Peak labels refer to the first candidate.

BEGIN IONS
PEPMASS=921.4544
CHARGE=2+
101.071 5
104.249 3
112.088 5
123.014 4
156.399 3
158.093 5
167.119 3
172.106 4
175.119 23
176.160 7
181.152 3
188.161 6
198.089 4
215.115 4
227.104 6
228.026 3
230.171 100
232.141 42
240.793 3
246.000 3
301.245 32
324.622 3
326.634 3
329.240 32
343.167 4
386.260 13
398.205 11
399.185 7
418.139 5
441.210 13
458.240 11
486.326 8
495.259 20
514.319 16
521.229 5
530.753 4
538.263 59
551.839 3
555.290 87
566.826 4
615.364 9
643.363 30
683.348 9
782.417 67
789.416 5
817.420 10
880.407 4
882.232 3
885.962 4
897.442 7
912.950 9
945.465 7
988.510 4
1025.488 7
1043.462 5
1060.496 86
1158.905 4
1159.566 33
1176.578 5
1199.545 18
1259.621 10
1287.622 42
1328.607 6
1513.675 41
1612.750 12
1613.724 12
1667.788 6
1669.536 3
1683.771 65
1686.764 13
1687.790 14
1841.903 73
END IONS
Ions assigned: imm. Q at 101.071 | imm. R-NH3 at 112.088 | y1-NH3 at 158.093 | y1 at 175.119 | y2-NH3 at 215.115 | int PE at 227.104 | whole tag at 230.171 | y2 at 232.141 | a1 at 301.245 | b1 at 329.240 | b2 at 386.260 | int C[Propionamide]QD at 418.139 | y4-NH3 at 441.210 | y4 at 458.240 | a3 at 486.326 | b3 at 514.319 | y5-NH3 at 538.263 | y5 at 555.290 | a4 at 615.364 | b4 at 643.363 | y6 at 683.348 | y7 at 782.417 | y8 at 897.442 | precursor-NH3++ at 912.950 | b6 at 945.465 | b7-NH3 at 1043.462 | b7 at 1060.496 | b8 at 1159.566 | y10 at 1199.545 | a9 at 1259.621 | b9 at 1287.622 | y13 at 1513.675 | b13 at 1667.788 | precursor at 1841.903
Proposed peptide: [TMT6plex]-VGQEC[Propionamide]QDVQPPEGR (prob. 99%)
Elemental formula: C73[13C]4H125N22[15N]O27S
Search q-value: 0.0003
From protein: Pleckstrin homology domain-containing family B member 1 (Plekhb1, Q9QYE9)
Species: Mus musculus
Order not fixed by the main ion series: C5-Q6, P11-E12

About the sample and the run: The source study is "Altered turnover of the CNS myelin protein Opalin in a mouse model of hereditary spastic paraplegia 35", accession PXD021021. Species of origin: Mus musculus. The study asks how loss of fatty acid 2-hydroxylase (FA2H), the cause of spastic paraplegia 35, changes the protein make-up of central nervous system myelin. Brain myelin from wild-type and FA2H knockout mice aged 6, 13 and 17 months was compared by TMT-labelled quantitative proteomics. Sample details: material: brain myelin; mixed conditions: wild type and FA2H knockout at 6, 13 and 17 months. The peptides result from digestion with trypsin. Instrument: LTQ Orbitrap Velos. These are deconvoluted peaks, so an ion of higher charge, the precursor included, can appear at its 1+ m/z.